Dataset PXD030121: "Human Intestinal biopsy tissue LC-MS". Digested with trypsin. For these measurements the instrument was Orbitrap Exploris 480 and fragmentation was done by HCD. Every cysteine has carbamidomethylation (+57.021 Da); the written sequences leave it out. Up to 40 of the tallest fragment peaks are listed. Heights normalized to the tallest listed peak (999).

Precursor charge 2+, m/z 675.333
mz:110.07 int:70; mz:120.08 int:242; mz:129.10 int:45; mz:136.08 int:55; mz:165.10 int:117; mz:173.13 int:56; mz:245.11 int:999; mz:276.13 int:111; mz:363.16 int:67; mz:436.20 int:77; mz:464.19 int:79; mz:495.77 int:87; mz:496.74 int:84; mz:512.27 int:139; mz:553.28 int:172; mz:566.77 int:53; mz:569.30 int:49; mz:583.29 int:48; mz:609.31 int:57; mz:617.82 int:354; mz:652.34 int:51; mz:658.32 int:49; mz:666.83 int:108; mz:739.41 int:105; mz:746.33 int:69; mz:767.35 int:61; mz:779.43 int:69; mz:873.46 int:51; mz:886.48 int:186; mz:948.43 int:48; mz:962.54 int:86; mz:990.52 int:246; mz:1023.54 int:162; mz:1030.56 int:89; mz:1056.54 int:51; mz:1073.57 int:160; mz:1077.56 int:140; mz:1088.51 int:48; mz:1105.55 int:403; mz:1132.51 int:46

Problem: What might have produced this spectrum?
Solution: DPNHFRPAGLPE
Posterior probability: 0.99

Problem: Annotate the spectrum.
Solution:
y2 245.11
y7 739.41
y8 886.48
y9 1023.54
y9(2+) 512.27
y10(2+) 569.30
y11(2+) 617.82
b4 464.19
b6 767.35
b9(2+) 496.74
b10 1105.55
b10(2+) 553.28
y11-17(2+) 609.31
a4 436.20
a10 1077.56
prec-17(2+) 666.83
H immonium 110.07
F immonium 120.08

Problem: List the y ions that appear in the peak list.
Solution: y2, y7, y8, y9, y10 and y11.

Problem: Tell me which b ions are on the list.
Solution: b4, b6, b9 and b10.

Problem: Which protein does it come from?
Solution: Serum amyloid A-1 protein (SAA1, P0DJI8), residues 109 to 120; number of other genes with the same peptide: 1.

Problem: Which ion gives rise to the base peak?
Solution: For m/z 245.11, the assignment is y2: the last 2 residues (PE), charge 1+.